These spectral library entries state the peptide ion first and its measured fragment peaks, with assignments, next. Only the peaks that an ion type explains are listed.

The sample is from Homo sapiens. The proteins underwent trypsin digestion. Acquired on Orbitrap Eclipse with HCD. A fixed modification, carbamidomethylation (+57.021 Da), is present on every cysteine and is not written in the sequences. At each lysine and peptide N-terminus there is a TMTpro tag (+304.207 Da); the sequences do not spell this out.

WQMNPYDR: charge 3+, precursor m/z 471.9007
136.0750	261	Imm-Y
158.0916	69	y1-NH3
175.1181	467	y1
233.1273	132	internal PY-CO
261.1223	55	internal PY
273.1181	89	y2-NH3
275.6334	157	y4 2+
290.1447	118	y2
305.2131	354	intact tag
376.1486	57	internal PYD
436.1809	71	y3-NH3
453.2072	243	y3
463.2967	191	a1
491.2916	536	b1
532.2490	56	y4-H2O
533.2331	107	y4-NH3
550.2595	999	y4
591.3546	115	a2
619.3494	678	b2
647.2755	91	y5-NH3
664.3016	261	y5
750.3890	116	b3
795.3412	119	y6
How sure: very high, 99%

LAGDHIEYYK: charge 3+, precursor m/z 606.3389
110.0708	569	Imm-H
136.0751	49	Imm-Y
243.1330	43	internal IE
305.2133	116	intact tag
390.7186	53	b5-H2O 2+
399.7238	992	b5 2+
418.2971	136	b1
451.3185	416	y1
456.2656	111	b6 2+
489.3338	43	b2
520.7867	307	b7 2+
546.3553	55	b3
614.3812	281	y2
661.3818	999	b4
777.4440	249	y3
798.4404	193	b5
888.4751	69	y4-H2O
906.4855	327	y4
1019.5690	57	y5
How sure: very high, 99%

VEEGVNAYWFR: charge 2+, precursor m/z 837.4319
136.0750	984	Imm-Y
158.0917	309	y1-NH3
159.0909	546	Imm-W
175.1180	999	y1
305.1598	350	y2-NH3
305.2131	797	intact tag
376.2859	567	a1
404.2815	877	b1
533.3233	352	b2
662.3654	263	b3
719.3867	372	b4
742.3630	234	y5
818.4543	272	b5
839.3790	259	y6-NH3
932.4979	285	b6
1003.5339	335	b7
1012.4946	418	y8
1141.5350	323	y9
How sure: very high, 99%

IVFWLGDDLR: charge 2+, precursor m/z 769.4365
175.1185	208	y1
288.2019	999	y2
305.2137	151	intact tag
390.3015	208	a1
403.2285	183	y3
418.2970	225	b1
517.3660	256	b2
664.4311	160	b3
1021.5018	126	y8
1120.5759	193	y9
1250.6698	113	b8
How sure: very high, 99%